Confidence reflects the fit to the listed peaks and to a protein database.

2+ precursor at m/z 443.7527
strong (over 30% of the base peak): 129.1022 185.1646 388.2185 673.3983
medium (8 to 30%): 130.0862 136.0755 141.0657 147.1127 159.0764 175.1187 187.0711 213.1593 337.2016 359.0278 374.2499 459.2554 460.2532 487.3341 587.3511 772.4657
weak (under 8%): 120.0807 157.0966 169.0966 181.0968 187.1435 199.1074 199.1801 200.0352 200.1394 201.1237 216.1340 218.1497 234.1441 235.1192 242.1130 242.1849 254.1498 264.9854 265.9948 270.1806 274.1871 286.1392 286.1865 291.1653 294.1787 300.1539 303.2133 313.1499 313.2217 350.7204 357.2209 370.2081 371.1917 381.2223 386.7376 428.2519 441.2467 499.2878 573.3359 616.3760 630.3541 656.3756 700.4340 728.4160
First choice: ADLKAPGSK 99%
Calculated mass: 885.4920 Da
Error: -1.3 ppm
Matched intensity: 35%
Observed mass: 885.491 Da
Residues the ladder does not order: A1-D2
Marked peaks:
| m/z | ion |
|---|---|
| 147.1127 | y1 |
| 234.1441 | y2 |
| 291.1653 | y3 |
| 388.2185 | y4 |
| 459.2554 | y5 |
| 587.3511 | y6 |
| 294.1787 | y6^2 |
| 700.4340 | y7 |
| 350.7204 | y7^2 |
| 187.0711 | b2 |
| 300.1539 | b3 |
| 428.2519 | b4 |
| 499.2878 | b5 |
| 129.1022 | y1-H2O |
| 130.0862 | y1-NH3 |
| 216.1340 | y2-H2O |
| 370.2081 | y4-H2O |
| 371.1917 | y4-NH3 |
| 441.2467 | y5-H2O |
| 159.0764 | a2 |
| 242.1130 | int PGS |
| 313.1499 | int APGS |
| 313.2217 | int LKA |

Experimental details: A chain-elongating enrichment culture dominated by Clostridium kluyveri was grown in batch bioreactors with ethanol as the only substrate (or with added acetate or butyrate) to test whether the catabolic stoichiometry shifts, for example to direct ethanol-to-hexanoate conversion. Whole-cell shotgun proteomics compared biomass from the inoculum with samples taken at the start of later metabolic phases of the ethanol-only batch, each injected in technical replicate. Sample details: organism: Clostridium kluyveri-dominated enrichment culture; material: cell pellet; medium: mineral medium. The proteins had been digested by trypsin. Setup: Q Exactive, HCD.